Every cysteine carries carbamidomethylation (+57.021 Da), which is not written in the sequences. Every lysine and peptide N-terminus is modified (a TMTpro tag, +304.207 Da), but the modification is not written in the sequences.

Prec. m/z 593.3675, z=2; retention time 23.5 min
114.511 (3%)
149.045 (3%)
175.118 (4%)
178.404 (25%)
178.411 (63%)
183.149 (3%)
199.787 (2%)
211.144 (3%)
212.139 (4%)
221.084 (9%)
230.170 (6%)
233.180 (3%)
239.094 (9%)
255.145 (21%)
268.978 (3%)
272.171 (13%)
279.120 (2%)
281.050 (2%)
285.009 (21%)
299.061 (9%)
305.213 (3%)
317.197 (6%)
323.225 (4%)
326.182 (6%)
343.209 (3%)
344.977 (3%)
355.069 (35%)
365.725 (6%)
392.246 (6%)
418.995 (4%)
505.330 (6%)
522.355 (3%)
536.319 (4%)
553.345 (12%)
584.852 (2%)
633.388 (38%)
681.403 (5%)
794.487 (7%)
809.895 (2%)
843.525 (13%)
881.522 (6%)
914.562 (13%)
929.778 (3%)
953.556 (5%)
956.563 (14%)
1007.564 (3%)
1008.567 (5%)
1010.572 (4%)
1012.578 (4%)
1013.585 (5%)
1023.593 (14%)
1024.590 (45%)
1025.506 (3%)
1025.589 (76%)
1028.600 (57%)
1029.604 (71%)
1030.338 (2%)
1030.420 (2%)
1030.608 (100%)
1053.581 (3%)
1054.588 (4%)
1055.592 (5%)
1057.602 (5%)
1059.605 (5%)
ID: SLQPLAPR (confident)
Modified residues: only the fixed ones
Chemical formula: C47[13C]7H93N13[15N]2O14
Calculated monoisotopic mass: 1184.7202 Da
Cleavages seen: 6 of 7
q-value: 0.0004
Source protein: Major vault protein (MVP, Q14764)
Observed mass: 1184.720 Da
Peak annotations:
114.511 (3%) unassigned
149.045 (3%) unassigned
175.118 (4%) y1
178.404 (25%) unassigned
178.411 (63%) unassigned
183.149 (3%) unassigned
199.787 (2%) unassigned
211.144 (3%) unassigned
212.139 (4%) unassigned
221.084 (9%) unassigned
230.170 (6%) unassigned
233.180 (3%) unassigned
239.094 (9%) unassigned
255.145 (21%) y2-NH3
268.978 (3%) unassigned
272.171 (13%) y2
279.120 (2%) unassigned
281.050 (2%) unassigned
285.009 (21%) unassigned
299.061 (9%) unassigned
305.213 (3%) intact tag
317.197 (6%) unassigned
323.225 (4%) unassigned
326.182 (6%) y3-NH3
343.209 (3%) y3
344.977 (3%) unassigned
355.069 (35%) unassigned
365.725 (6%) unassigned
392.246 (6%) b1
418.995 (4%) unassigned
505.330 (6%) b2
522.355 (3%) unassigned
536.319 (4%) y5-NH3
553.345 (12%) y5
584.852 (2%) prec-NH3 2+
633.388 (38%) b3
681.403 (5%) y6
794.487 (7%) y7
809.895 (2%) unassigned
843.525 (13%) b5
881.522 (6%) unassigned
914.562 (13%) b6
929.778 (3%) unassigned
953.556 (5%) unassigned
956.563 (14%) unassigned
1007.564 (3%) unassigned
1008.567 (5%) unassigned
1010.572 (4%) unassigned
1012.578 (4%) unassigned
1013.585 (5%) unassigned
1023.593 (14%) unassigned
1024.590 (45%) unassigned
1025.506 (3%) unassigned
1025.589 (76%) unassigned
1028.600 (57%) unassigned
1029.604 (71%) unassigned
1030.338 (2%) unassigned
1030.420 (2%) unassigned
1030.608 (100%) unassigned
1053.581 (3%) unassigned
1054.588 (4%) unassigned
1055.592 (5%) unassigned
1057.602 (5%) unassigned
1059.605 (5%) unassigned

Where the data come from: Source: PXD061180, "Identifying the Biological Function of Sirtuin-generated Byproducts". The sample originates from Homo sapiens. Sample details: strain: HCT116; material: cell lysate; extract: soluble fraction after 48-58 °C heat gradient; multiplexed treatments: water control, O-acetyl-ADP-ribose, ADP-ribose, nicotinamide, NAD, AMP (1 mM each). Protease used: trypsin. How were the spectra acquired? On Orbitrap Fusion Lumos, using HCD.